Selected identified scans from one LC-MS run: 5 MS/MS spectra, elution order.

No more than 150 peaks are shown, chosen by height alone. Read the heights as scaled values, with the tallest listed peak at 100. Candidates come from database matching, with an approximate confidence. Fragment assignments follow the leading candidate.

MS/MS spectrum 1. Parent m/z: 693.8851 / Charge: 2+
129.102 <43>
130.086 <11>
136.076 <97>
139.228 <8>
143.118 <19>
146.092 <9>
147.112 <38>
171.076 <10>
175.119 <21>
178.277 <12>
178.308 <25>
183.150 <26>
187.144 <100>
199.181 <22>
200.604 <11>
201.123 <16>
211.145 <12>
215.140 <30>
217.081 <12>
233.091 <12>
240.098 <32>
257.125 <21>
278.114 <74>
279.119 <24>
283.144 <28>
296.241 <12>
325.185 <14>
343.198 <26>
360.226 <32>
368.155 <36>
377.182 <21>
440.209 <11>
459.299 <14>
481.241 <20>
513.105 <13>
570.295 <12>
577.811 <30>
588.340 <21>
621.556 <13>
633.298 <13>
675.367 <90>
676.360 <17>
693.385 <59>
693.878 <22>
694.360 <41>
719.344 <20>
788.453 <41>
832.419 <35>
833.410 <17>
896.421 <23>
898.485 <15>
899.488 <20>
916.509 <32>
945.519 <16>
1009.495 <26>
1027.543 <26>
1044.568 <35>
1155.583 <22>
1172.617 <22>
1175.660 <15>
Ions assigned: 147.112 is y1 +K, 360.226 is y3 +NV, 459.299 is y4 +V, 588.340 is y5 +E, 675.367 is y6 +S, 788.453 is y7 +I, 916.509 is y8 +Q, 1044.568 is y9 +Q, 1172.617 is y10 +Q, 215.140 is b2 +TI, 343.198 is b3 +Q, 1027.543 is b9, 129.102 is y1-H2O, 130.086 is y1-NH3, 899.488 is y8-NH3, 577.811 is y10-H2O²⁺, 325.185 is b3-H2O, 187.144 is a2, 201.123 is int. IS, 217.081 is int. SE, 257.125 is int. QQ
Putative IDs:
* TIQQQISEVNVK - firm
Chemical formula: C59H103N17O21; Share of listed intensity explained: 42%; Backbone bonds with an ion: 9 of 11

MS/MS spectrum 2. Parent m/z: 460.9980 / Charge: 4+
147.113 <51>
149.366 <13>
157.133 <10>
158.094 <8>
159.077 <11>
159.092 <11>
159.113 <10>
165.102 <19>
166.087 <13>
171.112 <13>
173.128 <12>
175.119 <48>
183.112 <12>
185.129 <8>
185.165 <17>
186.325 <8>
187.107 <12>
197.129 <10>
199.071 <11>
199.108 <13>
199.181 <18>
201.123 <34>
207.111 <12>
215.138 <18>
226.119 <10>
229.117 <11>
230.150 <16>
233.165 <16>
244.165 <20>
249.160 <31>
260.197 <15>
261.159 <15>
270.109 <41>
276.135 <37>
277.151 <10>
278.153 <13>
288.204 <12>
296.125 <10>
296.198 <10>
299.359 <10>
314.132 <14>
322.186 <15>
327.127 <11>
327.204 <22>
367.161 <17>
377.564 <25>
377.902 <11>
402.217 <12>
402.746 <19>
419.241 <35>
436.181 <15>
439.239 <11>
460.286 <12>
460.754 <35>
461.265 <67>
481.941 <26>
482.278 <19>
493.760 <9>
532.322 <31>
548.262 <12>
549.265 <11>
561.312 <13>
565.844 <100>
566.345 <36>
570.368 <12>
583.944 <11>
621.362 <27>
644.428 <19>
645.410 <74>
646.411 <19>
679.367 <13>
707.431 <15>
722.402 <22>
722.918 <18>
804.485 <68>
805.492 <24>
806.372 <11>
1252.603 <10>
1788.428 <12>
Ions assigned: 147.113 is y1 +K, 244.165 is y2 +P, 570.368 is y5 +VAR, 707.431 is y6 +H, 804.485 is y7 +P, 402.746 is y7²⁺, 565.844 is y10²⁺ +PTK, 377.564 is y10³⁺, 722.402 is y13²⁺ +PSE, 481.941 is y13³⁺, 226.119 is b3 +AGP, 621.362 is y11-H2O²⁺, 270.109 is int. PGD, 296.125 is int. PSE-H2O, 314.132 is int. PSE, 327.127 is int. GPGD, 327.204 is int. PTK, 367.161 is int. PGDP, 561.312 is int. PTKPH, 377.902 is y10³⁺+i, 482.278 is y13³⁺+i, 566.345 is y10²⁺+i, 805.492 is y7+i
Putative IDs:
* AGPGDPSEPTKPHVARPK - good
Chemical formula: C80H129N25O25; Share of listed intensity explained: 38%; Backbone bonds with an ion: 8 of 17

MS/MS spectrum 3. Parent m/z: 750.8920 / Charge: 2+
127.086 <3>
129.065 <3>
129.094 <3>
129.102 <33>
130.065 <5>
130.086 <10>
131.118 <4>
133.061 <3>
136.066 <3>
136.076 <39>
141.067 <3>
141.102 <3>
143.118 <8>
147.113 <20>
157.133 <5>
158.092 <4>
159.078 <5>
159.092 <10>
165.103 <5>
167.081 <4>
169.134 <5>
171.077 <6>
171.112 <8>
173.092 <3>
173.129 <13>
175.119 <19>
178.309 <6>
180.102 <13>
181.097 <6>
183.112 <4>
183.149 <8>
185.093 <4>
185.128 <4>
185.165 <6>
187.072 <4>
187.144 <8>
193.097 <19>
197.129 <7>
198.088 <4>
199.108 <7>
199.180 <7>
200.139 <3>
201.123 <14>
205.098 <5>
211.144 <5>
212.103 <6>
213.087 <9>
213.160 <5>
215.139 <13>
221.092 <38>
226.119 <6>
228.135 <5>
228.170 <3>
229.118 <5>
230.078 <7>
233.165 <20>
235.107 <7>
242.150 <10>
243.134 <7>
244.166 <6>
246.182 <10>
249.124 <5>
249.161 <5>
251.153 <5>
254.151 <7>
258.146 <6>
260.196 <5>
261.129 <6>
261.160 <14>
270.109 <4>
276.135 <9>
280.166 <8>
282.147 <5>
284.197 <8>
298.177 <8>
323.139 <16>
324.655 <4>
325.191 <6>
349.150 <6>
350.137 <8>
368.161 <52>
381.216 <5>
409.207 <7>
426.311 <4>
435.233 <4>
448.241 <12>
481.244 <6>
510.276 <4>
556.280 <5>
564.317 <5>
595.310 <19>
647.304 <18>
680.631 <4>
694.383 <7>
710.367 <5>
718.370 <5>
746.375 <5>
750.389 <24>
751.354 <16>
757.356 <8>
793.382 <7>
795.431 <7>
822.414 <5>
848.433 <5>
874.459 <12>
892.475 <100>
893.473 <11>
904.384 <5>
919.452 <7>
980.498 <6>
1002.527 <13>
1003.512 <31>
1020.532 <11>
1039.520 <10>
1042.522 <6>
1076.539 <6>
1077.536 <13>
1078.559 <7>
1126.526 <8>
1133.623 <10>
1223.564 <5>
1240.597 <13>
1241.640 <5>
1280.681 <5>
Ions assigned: 147.113 is y1 +K, 246.182 is y2 +V, 448.241 is y4 +SD, 595.310 is y5 +F, 694.383 is y6 +V, 795.431 is y7 +T, 892.475 is y8 +P, 1020.532 is y9 +Q, 1133.623 is y10 +I, 1280.681 is y11 +F, 221.092 is b2 +GY, 368.161 is b3 +F, 481.244 is b4 +I, 129.102 is y1-H2O, 130.086 is y1-NH3, 228.170 is y2-H2O, 874.459 is y8-H2O, 1002.527 is y9-H2O, 1003.512 is y9-NH3, 193.097 is a2, 171.112 is int. PT-CO, 173.129 is int. TV-CO, 181.097 is int. PT-H2O, 183.112 is int. TV-H2O, 199.108 is int. PT, 201.123 is int. TV, 226.119 is int. QP, 233.165 is int. FI-CO, 235.107 is int. FS, 242.150 is int. IQ, 261.160 is int. FI, 280.166 is int. PTV-H2O, 298.177 is int. PTV, 350.137 is int. FSD, 647.304 is int. PTVFSD, 136.076 is Y immonium, 893.473 is y8+i
Putative IDs:
* GYFIQPTVFSDVK - firm
Chemical formula: C72H105N15O20; Share of listed intensity explained: 53%; Backbone bonds with an ion: 10 of 12

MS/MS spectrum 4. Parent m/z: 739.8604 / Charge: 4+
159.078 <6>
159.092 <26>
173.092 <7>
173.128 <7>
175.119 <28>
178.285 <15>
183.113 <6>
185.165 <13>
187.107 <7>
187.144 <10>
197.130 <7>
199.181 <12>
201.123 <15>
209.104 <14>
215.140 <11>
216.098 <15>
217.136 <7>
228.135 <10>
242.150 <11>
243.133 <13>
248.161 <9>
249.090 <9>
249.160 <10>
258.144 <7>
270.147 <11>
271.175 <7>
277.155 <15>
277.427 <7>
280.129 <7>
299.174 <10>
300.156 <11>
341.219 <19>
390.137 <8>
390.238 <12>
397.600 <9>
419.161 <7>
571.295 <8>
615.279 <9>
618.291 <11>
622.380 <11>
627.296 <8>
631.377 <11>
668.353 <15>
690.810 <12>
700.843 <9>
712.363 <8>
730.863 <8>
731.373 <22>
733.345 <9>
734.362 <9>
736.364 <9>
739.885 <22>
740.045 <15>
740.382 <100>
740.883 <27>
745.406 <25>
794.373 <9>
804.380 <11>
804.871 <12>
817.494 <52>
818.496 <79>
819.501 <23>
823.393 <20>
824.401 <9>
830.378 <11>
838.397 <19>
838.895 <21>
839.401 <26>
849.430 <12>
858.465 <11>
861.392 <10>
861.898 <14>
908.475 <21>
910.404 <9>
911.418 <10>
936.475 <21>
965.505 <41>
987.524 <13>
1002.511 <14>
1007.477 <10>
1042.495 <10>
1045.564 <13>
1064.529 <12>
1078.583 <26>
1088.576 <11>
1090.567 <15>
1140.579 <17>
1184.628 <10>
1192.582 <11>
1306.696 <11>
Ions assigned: 248.161 is y2 +TK, 390.238 is y4 +AA, 631.377 is y7 +GAL, 745.406 is y8 +N, 987.524 is y10 +NQ, 1088.576 is y11 +T, 209.104 is b2 +HA, 910.404 is b8, 690.810 is b12²⁺, 804.380 is b14²⁺ +IN, 861.392 is b15²⁺ +N, 1042.495 is b18²⁺ +FTN, 187.107 is y4-NH3²⁺, 861.898 is b15²⁺+i
Putative IDs:
* HAETELNDARDQINNFTNQNGALAATK - good
Chemical formula: C122H194N40O46; Share of listed intensity explained: 12%; Backbone bonds with an ion: 12 of 26

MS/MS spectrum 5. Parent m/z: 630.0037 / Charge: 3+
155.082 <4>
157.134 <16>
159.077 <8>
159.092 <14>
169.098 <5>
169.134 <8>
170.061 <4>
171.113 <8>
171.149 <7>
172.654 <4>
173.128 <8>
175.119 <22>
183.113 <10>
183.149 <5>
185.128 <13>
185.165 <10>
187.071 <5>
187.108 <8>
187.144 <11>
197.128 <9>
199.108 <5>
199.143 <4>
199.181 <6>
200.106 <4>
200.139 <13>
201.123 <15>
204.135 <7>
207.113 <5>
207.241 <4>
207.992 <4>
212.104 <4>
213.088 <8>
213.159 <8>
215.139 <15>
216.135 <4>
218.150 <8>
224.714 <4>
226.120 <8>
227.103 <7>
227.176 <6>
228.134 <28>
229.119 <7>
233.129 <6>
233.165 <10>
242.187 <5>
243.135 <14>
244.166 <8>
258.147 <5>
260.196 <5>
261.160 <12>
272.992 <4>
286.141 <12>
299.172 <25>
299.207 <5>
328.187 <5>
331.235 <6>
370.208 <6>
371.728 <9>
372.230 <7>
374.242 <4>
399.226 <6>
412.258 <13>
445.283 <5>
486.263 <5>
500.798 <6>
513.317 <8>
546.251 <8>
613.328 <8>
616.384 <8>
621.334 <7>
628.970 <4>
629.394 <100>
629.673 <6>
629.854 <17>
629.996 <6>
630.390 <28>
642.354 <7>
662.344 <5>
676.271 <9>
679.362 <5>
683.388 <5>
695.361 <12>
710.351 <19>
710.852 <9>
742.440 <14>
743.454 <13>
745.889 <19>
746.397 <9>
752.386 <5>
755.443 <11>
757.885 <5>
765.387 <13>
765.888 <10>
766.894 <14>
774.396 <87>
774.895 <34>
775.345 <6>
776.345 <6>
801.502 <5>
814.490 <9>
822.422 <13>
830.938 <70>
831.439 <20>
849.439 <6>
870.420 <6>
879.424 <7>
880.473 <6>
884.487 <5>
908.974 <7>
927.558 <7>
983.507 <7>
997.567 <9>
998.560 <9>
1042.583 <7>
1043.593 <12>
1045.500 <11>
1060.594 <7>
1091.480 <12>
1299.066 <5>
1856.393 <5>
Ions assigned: 218.150 is y2 +AK, 331.235 is y3 +L, 616.384 is y5 +ER, 500.798 is y8²⁺ +LRD, 695.361 is y11²⁺ +MEE, 745.889 is y12²⁺ +T, 774.396 is y13²⁺ +G, 830.938 is y14²⁺ +L, 880.473 is y15²⁺ +V, 908.974 is y16²⁺ +G, 228.134 is b3 +AGV, 201.123 is y2-NH3, 621.334 is y10-NH3²⁺, 765.387 is y13-H2O²⁺, 822.422 is y14-NH3²⁺, 200.139 is a3, 746.397 is y12²⁺+i, 765.888 is y13-H2O²⁺+i, 774.895 is y13²⁺+i, 831.439 is y14²⁺+i
Putative IDs:
* AGVLGTMEELRDERLAK - firm
Chemical formula: C79H138N24O27S; Share of listed intensity explained: 30%; Backbone bonds with an ion: 10 of 16
Probably co-isolated: LFLELEPQLR [z=2] - 175.119 is y1, 261.160 is b2, 374.242 is b3, 513.317 is y4, 642.354 is y5, 755.443 is y6, 884.487 is y7, 997.567 is y8

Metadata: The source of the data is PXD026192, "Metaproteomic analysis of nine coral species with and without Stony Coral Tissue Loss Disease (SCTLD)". Recorded for this sample: organism: Pseudodiploria strigosa; material: coral nubbin (tissue with skeleton). The sample was digested using trypsin. Spectrometer: Orbitrap Fusion Lumos.